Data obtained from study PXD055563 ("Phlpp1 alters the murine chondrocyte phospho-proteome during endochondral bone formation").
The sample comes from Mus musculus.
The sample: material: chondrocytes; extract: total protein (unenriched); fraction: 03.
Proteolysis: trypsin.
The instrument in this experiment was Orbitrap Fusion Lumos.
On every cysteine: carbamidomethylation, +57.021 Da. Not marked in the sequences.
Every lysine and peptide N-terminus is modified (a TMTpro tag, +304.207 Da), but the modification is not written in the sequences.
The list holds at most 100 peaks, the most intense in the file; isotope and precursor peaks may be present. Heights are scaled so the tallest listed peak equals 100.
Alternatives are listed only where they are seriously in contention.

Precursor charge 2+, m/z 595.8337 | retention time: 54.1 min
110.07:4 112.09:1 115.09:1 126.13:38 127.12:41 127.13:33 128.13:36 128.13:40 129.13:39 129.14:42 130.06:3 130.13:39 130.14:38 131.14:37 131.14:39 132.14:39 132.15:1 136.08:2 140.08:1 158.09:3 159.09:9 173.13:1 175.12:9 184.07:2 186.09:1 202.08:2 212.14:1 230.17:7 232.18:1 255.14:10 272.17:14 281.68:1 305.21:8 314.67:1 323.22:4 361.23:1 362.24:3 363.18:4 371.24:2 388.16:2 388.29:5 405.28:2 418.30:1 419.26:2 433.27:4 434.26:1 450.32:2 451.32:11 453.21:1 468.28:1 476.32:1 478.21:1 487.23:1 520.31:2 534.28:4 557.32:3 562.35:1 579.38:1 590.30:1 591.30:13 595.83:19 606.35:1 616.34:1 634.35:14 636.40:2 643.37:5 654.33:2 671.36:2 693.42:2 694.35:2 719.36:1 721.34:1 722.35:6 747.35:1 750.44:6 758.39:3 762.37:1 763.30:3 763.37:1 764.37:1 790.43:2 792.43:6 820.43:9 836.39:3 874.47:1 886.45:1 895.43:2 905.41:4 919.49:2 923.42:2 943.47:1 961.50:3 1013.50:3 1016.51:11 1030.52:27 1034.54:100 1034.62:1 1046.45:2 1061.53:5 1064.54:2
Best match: QSNWVPR
Probability correct: 0.99
Error: +0.0 ppm
Bonds covered: 6 of 6
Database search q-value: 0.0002
Order not fixed by the main ion series: none
Identified fragments: 129.14 reporter; 127.12 reporter; 128.13 reporter; 132.14 reporter; 129.13 reporter; 131.14 reporter; 130.13 reporter; 126.13 reporter; 130.14 reporter; 131.14 reporter; 128.13 reporter; 127.13 reporter; 595.83 precursor(2+); 634.35 b3; 272.17 y2; 255.14 y2-NH3; 159.09 imm. W; 820.43 b4; 175.12 y1; 305.21 tag ion; 792.43 a4; 433.27 b1; 557.32 y4; 758.39 y6; 158.09 y1-NH3; 520.31 b2; 388.16 internal SNW; 919.49 b5; 371.24 y3; 671.36 y5; 654.33 y5-NH3; 405.28 a1; 487.23 internal SNWV; 112.09 imm. R-NH3; 606.35 a3; 132.15 reporter; 616.34 b3-H2O
Likely co-fragmented peptide: GGDGMNSIGGGQK [z=3] - 419.26 b2; 451.32 y1; 534.28 b3; 579.38 y2; 591.30 b4; 636.40 y3; 693.42 y4; 722.35 b5; 750.44 y5; 836.39 b6; 923.42 b7